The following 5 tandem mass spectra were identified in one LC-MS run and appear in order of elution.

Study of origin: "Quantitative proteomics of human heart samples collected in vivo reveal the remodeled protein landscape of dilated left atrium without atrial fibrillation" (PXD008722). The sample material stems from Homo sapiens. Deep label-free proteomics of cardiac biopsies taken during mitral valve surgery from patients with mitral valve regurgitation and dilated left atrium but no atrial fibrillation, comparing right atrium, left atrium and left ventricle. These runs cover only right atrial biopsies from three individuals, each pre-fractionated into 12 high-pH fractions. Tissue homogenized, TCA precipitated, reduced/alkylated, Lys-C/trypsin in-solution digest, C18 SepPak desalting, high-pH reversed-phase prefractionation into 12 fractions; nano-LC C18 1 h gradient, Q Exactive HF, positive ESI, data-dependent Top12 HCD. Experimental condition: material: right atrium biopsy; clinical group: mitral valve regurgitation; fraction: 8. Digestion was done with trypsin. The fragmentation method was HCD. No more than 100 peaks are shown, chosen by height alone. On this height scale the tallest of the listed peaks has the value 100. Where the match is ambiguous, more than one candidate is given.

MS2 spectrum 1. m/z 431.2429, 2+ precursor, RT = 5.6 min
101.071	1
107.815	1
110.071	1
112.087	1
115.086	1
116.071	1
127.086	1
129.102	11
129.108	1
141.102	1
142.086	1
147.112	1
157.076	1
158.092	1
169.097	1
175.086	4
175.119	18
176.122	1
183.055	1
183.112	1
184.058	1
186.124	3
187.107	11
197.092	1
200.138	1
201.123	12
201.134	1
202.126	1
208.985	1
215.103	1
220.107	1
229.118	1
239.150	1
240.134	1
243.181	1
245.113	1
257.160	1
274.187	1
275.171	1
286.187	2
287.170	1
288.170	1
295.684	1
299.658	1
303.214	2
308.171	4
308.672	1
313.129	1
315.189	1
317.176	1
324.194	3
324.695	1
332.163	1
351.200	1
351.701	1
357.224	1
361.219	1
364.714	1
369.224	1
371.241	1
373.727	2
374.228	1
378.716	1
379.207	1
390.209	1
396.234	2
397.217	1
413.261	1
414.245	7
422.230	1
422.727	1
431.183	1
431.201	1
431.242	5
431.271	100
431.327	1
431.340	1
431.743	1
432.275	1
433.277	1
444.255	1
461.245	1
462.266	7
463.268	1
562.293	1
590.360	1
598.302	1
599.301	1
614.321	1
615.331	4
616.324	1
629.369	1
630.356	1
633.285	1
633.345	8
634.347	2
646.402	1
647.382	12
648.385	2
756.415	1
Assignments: y1 +R = 175.12, y2 +V = 274.19, y3 +S = 361.22, y4 +T = 462.27, y5 +K = 590.36, y5^2 = 295.68, y6 +G = 647.38, y6^2 = 324.19, y7^2 +V = 373.73, b2 +DV = 215.10, y1-NH3 = 158.09, y2-NH3 = 257.16, y4-H2O = 444.26, y5-NH3^2 = 287.17, y6-H2O = 629.37, y6-NH3 = 630.36, y6-H2O^2 = 315.19, b2-H2O = 197.09, a2 = 187.11, parent-NH3^2 = 422.73, parent^2 = 431.24, int GK = 186.12, imm R-NH3 = 112.09, y1+i = 176.12, y6^2+i = 324.70, y7^2+i = 374.23, y4+i = 463.27, y6+i = 648.39
Hits:
* DVGKTSVR 0.99

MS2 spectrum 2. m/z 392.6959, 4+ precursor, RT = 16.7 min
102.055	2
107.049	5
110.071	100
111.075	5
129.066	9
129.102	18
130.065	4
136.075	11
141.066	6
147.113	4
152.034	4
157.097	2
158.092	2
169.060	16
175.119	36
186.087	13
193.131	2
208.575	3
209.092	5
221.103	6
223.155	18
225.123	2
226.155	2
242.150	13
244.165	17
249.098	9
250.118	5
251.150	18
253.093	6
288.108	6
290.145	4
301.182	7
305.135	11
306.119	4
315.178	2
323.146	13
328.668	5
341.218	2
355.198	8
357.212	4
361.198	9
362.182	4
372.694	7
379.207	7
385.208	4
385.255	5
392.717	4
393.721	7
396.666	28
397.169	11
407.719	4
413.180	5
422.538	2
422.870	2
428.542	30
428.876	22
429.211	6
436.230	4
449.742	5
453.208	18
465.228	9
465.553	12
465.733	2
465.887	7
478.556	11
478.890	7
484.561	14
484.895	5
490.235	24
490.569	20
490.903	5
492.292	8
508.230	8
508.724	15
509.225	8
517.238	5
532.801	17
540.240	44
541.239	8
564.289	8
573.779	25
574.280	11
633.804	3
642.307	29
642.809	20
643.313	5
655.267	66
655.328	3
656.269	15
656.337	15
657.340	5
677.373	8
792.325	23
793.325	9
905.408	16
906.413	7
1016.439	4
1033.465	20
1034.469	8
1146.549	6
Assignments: y1 +R = 175.12, y2 +D = 290.15, y3 +Y = 453.21, y4 +S = 540.24, y5 +D = 655.27, y6 +H = 792.33, y6^2 = 396.67, y7 +L = 905.41, y8 +Q = 1033.47, y8^2 = 517.24, y9 +L = 1146.55, y9^2 = 573.78, y10^2 +H = 642.31, y10^3 = 428.54, y12^3 +GQ = 490.24, b2 +VG = 157.10, y1-NH3 = 158.09, y8-NH3 = 1016.44, y8-H2O^2 = 508.23, y8-NH3^2 = 508.72, a2 = 129.10, int GQ = 186.09, int HL-CO = 223.16, int LQ = 242.15, int HL = 251.15, int HD = 253.09, int GQH = 323.15, int QHL = 379.21, int GQHL = 436.23, int HLQL = 492.29, imm H = 110.07, imm Y = 136.08, imm H+i = 111.08, y6^2+i = 397.17, y10^3+i = 428.88, y10^3+2i = 429.21, y12^3+i = 490.57, y12^3+2i = 490.90, y8-NH3^2+i = 509.23, y4+i = 541.24, y9^2+i = 574.28, y10^2+i = 642.81, y10^2+2i = 643.31, y5+i = 656.27, y6+i = 793.33, y7+i = 906.41, y8+i = 1034.47
Hits:
* VGQHLQLHDSYDR 0.99

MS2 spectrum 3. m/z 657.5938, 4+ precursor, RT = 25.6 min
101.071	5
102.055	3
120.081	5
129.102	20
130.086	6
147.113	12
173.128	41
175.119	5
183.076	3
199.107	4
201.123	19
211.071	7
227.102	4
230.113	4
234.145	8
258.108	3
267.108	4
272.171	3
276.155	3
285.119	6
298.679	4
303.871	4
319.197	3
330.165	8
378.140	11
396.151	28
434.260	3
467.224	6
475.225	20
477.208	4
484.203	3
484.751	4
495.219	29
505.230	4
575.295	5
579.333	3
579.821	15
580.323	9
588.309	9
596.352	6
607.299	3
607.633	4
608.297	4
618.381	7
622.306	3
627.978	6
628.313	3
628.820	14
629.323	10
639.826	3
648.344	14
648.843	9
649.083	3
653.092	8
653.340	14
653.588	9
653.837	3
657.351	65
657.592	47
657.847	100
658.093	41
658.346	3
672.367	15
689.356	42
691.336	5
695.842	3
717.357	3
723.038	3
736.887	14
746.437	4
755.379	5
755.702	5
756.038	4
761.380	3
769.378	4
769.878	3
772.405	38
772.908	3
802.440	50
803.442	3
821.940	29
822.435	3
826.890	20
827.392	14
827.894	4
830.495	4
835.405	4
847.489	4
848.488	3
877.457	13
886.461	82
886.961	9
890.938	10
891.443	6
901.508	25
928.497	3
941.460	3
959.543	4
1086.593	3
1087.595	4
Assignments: y1 +K = 147.11, y2 +S = 234.15, y4 +SI = 434.26, y6 +AI = 618.38, y7 +Q = 746.44, y8 +T = 847.49, b12^2 = 695.84, b13^2 +F = 769.38, b14^2 +D = 826.89, b15^2 +K = 890.94, b16^2 +T = 941.46, b16^3 = 627.98, y1-H2O = 129.10, y1-NH3 = 130.09, parent-H2O^4 = 653.09, parent-NH3^4 = 653.34, parent^4 = 657.59, imm Q = 101.07, imm E = 102.06, imm F = 120.08, b16^3+i = 628.31, parent-NH3^4+i = 653.59, parent-NH3^4+2i = 653.84, parent^4+i = 657.85, parent^4+2i = 658.09, parent^4+3i = 658.35, b13^2+i = 769.88, b14^2+i = 827.39, b14^2+2i = 827.89, y8+i = 848.49, b15^2+i = 891.44
Hits:
* RPGHSLEAEREQFDKTQAISISK 0.90

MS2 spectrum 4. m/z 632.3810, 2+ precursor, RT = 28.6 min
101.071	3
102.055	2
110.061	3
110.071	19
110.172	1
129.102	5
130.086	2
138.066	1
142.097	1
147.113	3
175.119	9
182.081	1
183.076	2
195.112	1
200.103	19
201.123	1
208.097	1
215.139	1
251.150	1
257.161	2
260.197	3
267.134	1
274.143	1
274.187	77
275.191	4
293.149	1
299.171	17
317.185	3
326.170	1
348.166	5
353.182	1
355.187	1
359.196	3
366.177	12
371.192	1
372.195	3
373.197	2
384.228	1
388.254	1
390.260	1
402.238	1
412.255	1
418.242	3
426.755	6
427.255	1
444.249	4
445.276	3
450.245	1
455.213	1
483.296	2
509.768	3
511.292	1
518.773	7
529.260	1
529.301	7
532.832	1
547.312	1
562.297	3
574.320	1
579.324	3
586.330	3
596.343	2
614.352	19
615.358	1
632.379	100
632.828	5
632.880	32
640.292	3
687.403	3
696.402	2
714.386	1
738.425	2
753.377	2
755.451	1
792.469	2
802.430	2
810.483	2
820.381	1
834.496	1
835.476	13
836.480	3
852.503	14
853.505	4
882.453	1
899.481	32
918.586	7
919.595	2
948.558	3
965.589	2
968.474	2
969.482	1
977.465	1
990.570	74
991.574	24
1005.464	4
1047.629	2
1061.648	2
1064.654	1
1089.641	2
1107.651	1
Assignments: y1 +R = 175.12, y2 +V = 274.19, y6 = 755.45, y7 +P = 852.50, y7^2 = 426.76, y8 +L = 965.59, y8^2 = 483.30, y9 +V = 1064.65, y9^2 = 532.83, b2 +AQ = 200.10, b3 +V = 299.17, b4 +L = 412.26, b9 = 990.57, b10 +V = 1089.64, y2-NH3 = 257.16, y6-NH3 = 738.43, y7-H2O = 834.50, y7-NH3 = 835.48, y7-NH3^2 = 418.24, y8-NH3 = 948.56, y9-NH3 = 1047.63, b2-NH3 = 183.08, a10 = 1061.65, parent^2 = 632.38, int PP = 195.11, int PPLRD = 579.32, imm Q = 101.07, y2+i = 275.19, y7^2+i = 427.26, parent^2+i = 632.88, y7-NH3+i = 836.48, y7+i = 853.51, b9+i = 991.57
Hits:
* AQVLPPLRDVR 0.99

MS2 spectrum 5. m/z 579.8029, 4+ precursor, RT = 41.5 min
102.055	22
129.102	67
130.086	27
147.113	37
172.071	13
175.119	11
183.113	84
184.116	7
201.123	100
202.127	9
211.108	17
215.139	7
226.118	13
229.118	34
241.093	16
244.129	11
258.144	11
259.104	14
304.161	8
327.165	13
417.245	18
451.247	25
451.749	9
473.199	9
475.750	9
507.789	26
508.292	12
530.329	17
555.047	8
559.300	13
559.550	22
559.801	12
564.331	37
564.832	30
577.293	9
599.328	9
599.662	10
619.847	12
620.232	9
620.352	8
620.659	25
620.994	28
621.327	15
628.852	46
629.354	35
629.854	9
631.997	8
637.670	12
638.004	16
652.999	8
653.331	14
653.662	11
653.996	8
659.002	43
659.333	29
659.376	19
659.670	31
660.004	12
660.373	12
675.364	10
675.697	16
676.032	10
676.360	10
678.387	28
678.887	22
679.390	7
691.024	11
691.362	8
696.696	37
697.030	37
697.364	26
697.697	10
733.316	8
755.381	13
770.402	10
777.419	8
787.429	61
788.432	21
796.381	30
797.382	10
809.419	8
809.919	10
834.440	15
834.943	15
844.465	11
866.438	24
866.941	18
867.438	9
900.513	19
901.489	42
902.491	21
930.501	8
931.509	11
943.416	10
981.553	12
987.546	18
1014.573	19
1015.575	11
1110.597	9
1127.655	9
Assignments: y1 +K = 147.11, y7 = 844.47, y8 +G = 901.49, y8^2 = 451.25, y9 +L = 1014.57, y9^2 = 507.79, y10 +L = 1127.66, y10^2 = 564.33, y11^2 +E = 628.85, y12^2 +V = 678.39, y14^2 +DM[Oxidation] = 809.42, y15^2 +N = 866.44, y16^3 +K = 620.66, y17^3 +D = 659.00, y18^3 +L = 696.70, b2 +EV = 229.12, y1-H2O = 129.10, y1-NH3 = 130.09, y2-H2O = 258.14, y11-H2O^2 = 619.85, y14-CH4SO^2 = 777.42, y15-CH4SO^2 = 834.44, b2-H2O = 211.11, b7-H2O = 796.38, b8-H2O = 943.42, a1 = 102.06, a2 = 201.12, int DK = 244.13, int DKND = 473.20, a2+i = 202.13, y8^2+i = 451.75, y9^2+i = 508.29, y10^2+i = 564.83, y11-H2O^2+i = 620.35, y16^3+i = 620.99, y16^3+2i = 621.33, y11^2+i = 629.35, y11^2+2i = 629.85, y17^3+i = 659.33, y17^3+2i = 659.67, y17^3+3i = 660.00, y12^2+i = 678.89, y12^2+2i = 679.39, y18^3+i = 697.03, y18^3+2i = 697.36, y18^3+3i = 697.70, b7-H2O+i = 797.38, y14^2+i = 809.92, y15-CH4SO^2+i = 834.94, y15^2+i = 866.94, y15^2+2i = 867.44, y8+i = 902.49, y9+i = 1015.58
Hits:
* EVLDKNDM[Oxidation]VELLGPRPFAEK 0.99